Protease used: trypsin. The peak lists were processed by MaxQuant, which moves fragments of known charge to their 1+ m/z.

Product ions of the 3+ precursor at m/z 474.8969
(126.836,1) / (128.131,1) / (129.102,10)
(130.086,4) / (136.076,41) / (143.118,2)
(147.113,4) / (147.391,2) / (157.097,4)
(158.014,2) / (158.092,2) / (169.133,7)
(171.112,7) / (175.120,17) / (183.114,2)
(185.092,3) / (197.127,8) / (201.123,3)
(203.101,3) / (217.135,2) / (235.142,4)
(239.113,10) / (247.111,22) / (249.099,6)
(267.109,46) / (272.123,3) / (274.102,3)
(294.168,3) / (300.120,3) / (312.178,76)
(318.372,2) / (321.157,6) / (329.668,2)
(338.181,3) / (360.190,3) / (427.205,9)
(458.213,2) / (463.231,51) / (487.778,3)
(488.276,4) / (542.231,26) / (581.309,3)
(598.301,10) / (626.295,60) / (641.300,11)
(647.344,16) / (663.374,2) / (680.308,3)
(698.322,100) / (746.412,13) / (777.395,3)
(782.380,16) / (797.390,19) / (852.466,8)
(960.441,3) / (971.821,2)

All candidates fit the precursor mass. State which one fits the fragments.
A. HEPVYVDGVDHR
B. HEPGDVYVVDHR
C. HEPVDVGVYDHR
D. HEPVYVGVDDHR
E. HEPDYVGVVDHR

Answer: D

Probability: 99%
Peak labels:
y(1) 175.12
y(2) 312.18
y(3) 427.21
y(4) 542.23
y(5) 641.30
y(5)^2 321.16
y(6) 698.32
y(7) 797.39
b(2) 267.11
b(4) 463.23
b(5) 626.30
b(7) 782.38
y(1)-NH3 158.09
y(2)-H2O 294.17
y(6)-H2O 680.31
b(2)-H2O 249.10
a(2) 239.11
a(5) 598.30
internal VG-CO 129.10
internal VG 157.10
internal PV-CO 169.13
internal PV 197.13
internal GVD 272.12
internal PVY 360.19
imm. Y 136.08